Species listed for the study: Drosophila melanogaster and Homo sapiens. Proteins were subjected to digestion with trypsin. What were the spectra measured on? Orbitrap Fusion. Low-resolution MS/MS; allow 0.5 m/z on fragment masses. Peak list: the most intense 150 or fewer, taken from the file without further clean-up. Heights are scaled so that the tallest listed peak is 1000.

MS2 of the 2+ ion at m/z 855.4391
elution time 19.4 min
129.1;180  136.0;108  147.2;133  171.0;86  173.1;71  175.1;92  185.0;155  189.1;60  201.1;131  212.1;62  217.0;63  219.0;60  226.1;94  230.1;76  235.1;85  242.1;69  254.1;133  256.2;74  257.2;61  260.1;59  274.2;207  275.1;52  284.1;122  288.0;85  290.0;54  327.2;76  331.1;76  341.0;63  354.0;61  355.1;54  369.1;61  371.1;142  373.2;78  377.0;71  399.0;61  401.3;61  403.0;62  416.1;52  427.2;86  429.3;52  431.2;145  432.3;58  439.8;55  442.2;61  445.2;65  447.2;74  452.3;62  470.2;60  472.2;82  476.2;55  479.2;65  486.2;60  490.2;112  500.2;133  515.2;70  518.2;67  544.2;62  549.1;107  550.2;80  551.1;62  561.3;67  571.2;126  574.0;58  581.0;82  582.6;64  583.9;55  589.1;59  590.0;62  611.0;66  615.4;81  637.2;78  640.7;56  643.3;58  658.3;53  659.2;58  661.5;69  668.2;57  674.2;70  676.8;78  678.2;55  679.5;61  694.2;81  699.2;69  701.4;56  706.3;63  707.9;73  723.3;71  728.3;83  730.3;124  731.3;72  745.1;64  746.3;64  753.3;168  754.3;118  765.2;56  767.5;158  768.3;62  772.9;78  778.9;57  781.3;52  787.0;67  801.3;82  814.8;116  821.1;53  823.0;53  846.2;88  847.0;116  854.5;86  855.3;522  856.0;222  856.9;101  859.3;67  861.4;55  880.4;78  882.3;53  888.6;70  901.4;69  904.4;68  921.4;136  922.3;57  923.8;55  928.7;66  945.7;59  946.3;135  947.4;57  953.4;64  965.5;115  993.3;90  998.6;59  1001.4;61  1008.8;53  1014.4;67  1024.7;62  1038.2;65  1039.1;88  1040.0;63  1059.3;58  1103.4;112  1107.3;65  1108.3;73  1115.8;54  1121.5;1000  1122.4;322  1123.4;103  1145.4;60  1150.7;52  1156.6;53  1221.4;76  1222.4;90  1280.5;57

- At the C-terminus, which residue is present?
  K (lysine).

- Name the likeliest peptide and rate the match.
  LAASFVPAATSGSASGTSK (prob. 0.99)

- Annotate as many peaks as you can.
  147.2  y1 +K
479.2  y5
637.2  y7 +SA
694.2  y8 +G
781.3  y9 +S
882.3  y10 +T
953.4  y11 +A
1121.5  y13 +PA
185.0  b2 +LA
256.2  b3 +A
490.2  b5 +SF
589.1  b6 +V
129.1  y1-H2O
472.2  b5-H2O
571.2  b6-H2O
846.2  precursor-H2O++
1122.4  y13 iso1

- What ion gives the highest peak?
  Peak m/z 1121.5 -> y13: the last 13 residues (PAATSGSASGTSK), charge 1+.